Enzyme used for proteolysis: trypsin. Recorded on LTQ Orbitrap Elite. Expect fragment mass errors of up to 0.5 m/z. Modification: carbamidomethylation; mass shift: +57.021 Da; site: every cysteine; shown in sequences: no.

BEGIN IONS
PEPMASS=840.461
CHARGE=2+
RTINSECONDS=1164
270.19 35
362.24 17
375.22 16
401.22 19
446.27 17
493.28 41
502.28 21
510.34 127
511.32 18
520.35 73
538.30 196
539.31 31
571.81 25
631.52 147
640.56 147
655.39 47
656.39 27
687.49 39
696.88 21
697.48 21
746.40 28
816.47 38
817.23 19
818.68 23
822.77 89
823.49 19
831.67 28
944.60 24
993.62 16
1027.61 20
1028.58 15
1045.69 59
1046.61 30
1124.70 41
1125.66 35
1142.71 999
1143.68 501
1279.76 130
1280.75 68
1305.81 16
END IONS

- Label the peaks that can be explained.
  * 375.22 = y3
* 446.27 = y4
* 687.49 = y6
* 816.47 = y7
* 944.60 = y8
* 1045.69 = y9
* 1142.71 = y10
* 571.81 = y10(2+)
* 1279.76 = y11
* 640.56 = y11(2+)
* 696.88 = y12(2+)
* 746.40 = y13(2+)
* 538.30 = b5
* 993.62 = b9
* 1305.81 = b12
* 1027.61 = y9-H2O
* 1124.70 = y10-H2O
* 631.52 = y11-H2O(2+)
* 270.19 = b3-H2O
* 520.35 = b5-H2O
* 510.34 = a5
* 831.67 = p-H2O(2+)
* 539.31 = b5 isotope
* 1046.61 = y9 isotope
* 1143.68 = y10 isotope
* 1280.75 = y11 isotope

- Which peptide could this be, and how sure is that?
  1. STVLHPTQEQLATVR	good

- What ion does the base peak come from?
  m/z 1142.71 is assigned as y10, that is, the last 10 residues (PTQEQLATVR), charge 1+.

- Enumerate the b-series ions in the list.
  b5, b9 and b12.

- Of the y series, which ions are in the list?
  y3, y4, y6, y7, y8, y9, y10, y11, y12 and y13.

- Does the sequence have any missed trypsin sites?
  There are none.